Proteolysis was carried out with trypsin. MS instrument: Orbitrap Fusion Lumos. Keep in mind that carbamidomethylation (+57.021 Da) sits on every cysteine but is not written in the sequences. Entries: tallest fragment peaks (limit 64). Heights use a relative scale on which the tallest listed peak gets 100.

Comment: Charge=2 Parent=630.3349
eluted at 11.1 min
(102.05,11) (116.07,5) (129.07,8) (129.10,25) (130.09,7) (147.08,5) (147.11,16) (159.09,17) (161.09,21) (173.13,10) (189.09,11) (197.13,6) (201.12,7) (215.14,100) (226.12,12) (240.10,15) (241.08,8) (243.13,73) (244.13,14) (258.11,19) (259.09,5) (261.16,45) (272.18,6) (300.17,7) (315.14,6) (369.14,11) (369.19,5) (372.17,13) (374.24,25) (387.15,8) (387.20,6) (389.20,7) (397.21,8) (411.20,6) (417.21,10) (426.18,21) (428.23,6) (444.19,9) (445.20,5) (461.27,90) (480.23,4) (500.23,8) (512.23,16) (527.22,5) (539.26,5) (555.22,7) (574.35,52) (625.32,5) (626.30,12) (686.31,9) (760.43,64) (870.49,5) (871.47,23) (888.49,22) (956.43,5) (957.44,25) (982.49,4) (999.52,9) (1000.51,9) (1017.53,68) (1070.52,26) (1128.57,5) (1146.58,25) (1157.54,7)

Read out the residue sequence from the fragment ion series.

With a charge of 2+, the precursor at m/z 630.3349 amounts to 1258.655 Da as a neutral molecule.

Stepping through the y ions from the C-terminus, beginning from water plus a proton (19.018):
y1 147.11: +128.09 = K
y2 261.16: +114.05 = N
y3 374.24: +113.08 = L/I
y4 461.27: +87.03 = S
y5 574.35: +113.08 = L/I
y6 760.43: +186.08 = W
y7 888.49: +128.06 = Q
y8 1017.53: +129.04 = E
y9 1146.58: +129.05 = E
The gap from the last y ion to the whole peptide (MH+) is 113.08, which corresponds to L/I

Reading the b ions from the N-terminus, with a proton (1.007) as the start:
b2 243.13: +242.12 = a mass that would fit E + L/I, or K + N
b3 372.17: +129.04 = E
b4 500.23: +128.06 = Q
b5 686.31: +186.08 = W

LEEQWLSLNK is the matched peptide, and its calculated mass is 1258.656 Da. The steps do not tell L from I, so the letters chosen there are not shown by the ladders.

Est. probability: 0.99
Ions assigned: y1 +K at 147.11, y2 +N at 261.16, y3 +L at 374.24, y4 +S at 461.27, y5 +L at 574.35, y6 +W at 760.43, y7 +Q at 888.49, y8 +E at 1017.53, y9 +E at 1146.58, b2 +LE at 243.13, b3 +E at 372.17, b4 +Q at 500.23, b5 +W at 686.31, y1-H2O at 129.10, y1-NH3 at 130.09, y2-NH3 at 244.13, y7-H2O at 870.49, y7-NH3 at 871.47, y8-NH3 at 1000.51, y9-H2O at 1128.57, b8-NH3 at 982.49, a2 at 215.14, internal LS-CO at 173.13, internal LS at 201.12, internal EQ-H2O at 240.10, internal EE-H2O at 241.08, internal EQ at 258.11, internal EE at 259.09, internal WL-CO at 272.18, internal WL at 300.17, internal QW at 315.14, internal EEQ-H2O at 369.14, internal WLS-H2O at 369.19, internal EEQ at 387.15, internal WLS at 387.20, internal EQW-H2O at 426.18, internal QWL at 428.23, internal EQW at 444.19, Imm-E at 102.05, Imm-W at 159.09